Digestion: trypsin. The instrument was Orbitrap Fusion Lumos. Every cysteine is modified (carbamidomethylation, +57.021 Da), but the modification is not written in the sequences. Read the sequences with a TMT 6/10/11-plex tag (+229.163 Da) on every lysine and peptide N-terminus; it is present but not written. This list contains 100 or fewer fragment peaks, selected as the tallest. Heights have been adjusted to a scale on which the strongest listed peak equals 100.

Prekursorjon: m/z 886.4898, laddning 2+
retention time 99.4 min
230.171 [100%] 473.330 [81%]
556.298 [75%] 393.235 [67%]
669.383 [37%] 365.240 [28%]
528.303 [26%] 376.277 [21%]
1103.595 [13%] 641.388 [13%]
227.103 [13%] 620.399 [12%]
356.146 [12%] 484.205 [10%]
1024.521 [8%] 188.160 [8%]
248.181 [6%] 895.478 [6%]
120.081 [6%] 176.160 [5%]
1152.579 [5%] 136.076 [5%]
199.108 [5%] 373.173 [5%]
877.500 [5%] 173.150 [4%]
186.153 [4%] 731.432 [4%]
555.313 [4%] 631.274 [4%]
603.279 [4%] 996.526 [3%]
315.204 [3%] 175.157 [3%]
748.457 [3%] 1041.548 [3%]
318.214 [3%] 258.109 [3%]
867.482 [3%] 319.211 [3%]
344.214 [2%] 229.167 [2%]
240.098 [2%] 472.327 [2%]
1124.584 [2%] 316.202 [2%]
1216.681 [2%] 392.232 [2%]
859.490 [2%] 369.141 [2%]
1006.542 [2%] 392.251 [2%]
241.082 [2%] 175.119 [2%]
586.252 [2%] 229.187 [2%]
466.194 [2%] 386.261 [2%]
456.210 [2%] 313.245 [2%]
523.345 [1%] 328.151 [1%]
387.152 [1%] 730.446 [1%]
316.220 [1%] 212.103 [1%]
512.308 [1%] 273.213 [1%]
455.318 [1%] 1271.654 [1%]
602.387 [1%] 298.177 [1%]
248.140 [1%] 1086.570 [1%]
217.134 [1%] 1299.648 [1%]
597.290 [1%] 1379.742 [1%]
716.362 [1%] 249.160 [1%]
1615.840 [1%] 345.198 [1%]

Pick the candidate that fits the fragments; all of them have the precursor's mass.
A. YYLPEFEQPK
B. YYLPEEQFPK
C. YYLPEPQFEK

Candidate B.

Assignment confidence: 0.99
Peaks accounted for:
376.28: y(1)
473.33: y(2)
620.40: y(3)
748.46: y(4)
877.50: y(5)
1006.54: y(6)
1103.60: y(7)
1216.68: y(8)
1379.74: y(9)
393.24: b(1)
556.30: b(2)
669.38: b(3)
895.48: b(5)
1024.52: b(6)
1152.58: b(7)
1299.65: b(8)
455.32: y(2)-H2O
602.39: y(3)-H2O
730.45: y(4)-H2O
731.43: y(4)-NH3
859.49: y(5)-H2O
1086.57: y(7)-NH3
365.24: a(1)
528.30: a(2)
641.39: a(3)
867.48: a(5)
996.53: a(6)
1124.58: a(7)
1271.65: a(8)
199.11: int(PE-CO)
227.10: int(PE)
240.10: int(EQ-H2O)
258.11: int(EQ)
356.15: int(PEE)
369.14: int(EEQ-H2O)
387.15: int(EEQ)
484.21: int(PEEQ)
631.27: int(PEEQF)
120.08: imm F
136.08: imm Y
230.17: whole tag